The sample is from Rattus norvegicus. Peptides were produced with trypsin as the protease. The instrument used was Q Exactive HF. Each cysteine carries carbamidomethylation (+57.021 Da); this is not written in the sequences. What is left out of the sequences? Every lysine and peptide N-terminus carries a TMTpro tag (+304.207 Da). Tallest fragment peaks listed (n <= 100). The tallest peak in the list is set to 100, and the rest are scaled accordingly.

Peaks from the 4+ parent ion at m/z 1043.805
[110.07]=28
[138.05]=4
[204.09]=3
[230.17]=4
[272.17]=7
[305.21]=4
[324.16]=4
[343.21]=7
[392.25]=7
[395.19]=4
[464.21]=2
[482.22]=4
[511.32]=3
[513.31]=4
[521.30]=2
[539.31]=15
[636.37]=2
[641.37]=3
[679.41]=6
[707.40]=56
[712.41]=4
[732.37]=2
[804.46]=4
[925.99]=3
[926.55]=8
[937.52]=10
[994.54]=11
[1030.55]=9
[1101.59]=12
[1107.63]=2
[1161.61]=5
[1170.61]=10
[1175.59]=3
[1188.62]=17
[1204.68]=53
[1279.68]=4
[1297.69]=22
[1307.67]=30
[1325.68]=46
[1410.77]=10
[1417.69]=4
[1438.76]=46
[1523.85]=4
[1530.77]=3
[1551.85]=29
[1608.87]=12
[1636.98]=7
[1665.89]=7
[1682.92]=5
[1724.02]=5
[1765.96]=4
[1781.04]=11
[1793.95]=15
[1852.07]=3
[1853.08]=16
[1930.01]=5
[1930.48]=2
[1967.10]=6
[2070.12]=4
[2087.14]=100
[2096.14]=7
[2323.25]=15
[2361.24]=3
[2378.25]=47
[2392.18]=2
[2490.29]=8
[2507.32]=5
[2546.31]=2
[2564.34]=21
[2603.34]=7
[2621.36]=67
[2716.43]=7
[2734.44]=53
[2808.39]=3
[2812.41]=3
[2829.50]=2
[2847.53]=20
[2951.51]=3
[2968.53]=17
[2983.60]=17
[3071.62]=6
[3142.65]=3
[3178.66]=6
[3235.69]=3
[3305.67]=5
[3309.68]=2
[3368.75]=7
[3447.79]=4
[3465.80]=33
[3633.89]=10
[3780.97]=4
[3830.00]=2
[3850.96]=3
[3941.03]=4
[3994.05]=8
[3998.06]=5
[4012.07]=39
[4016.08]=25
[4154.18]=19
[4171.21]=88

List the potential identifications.
SFPAPPEASHLLGGQGPEEDAGSKPLGPQAQAVAPR (confident)

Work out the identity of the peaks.
2621.36 y24
707.40 b4
1204.68 y12
2734.44 y25
1325.68 b10
1438.76 b11
3465.80 y32
1307.67 b10-H2O
1551.85 b12
110.07 immonium H
1297.69 a10
2564.34 y23
2847.53 y26
2968.53 b24
1188.62 b9
539.31 b2
1793.95 b15
1101.59 b8
1608.87 b13
994.54 y10
1781.04 y15
937.52 y9
3633.89 y34
1410.77 a11
1170.61 b9-H2O
1030.55 b7
2490.29 y22-NH3
1636.98 y13
2603.34 y24-H2O
392.25 b1
2716.43 y25-H2O
3368.75 y31
272.17 y2
343.21 y3
1665.89 b14
2096.14 y18
3178.66 b26
1967.10 y17
3071.62 y28
679.41 a4
1930.01 b17-H2O
2507.32 y22
1161.61 y20^2
1724.02 y14
804.46 b5
482.22 internal PPEAS
395.19 internal APPE
324.16 internal PPE
712.41 y7
3447.79 y32-H2O
305.21 whole tag
1523.85 a12
1765.96 a15
513.31 y5
3780.97 y35
925.99 b16^2
3235.69 b27
641.37 y6
2361.24 y21-H2O
2951.51 b24-NH3
1852.07 y16
511.32 a2
3142.65 y29
3830.00 b33
2829.50 y26-H2O
1107.63 y11
521.30 b2-H2O
2392.18 b21
636.37 b3
2546.31 y23-H2O

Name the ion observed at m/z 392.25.
You are looking at b1 at m/z 392.25, which corresponds to the first residue (S), charge 1+.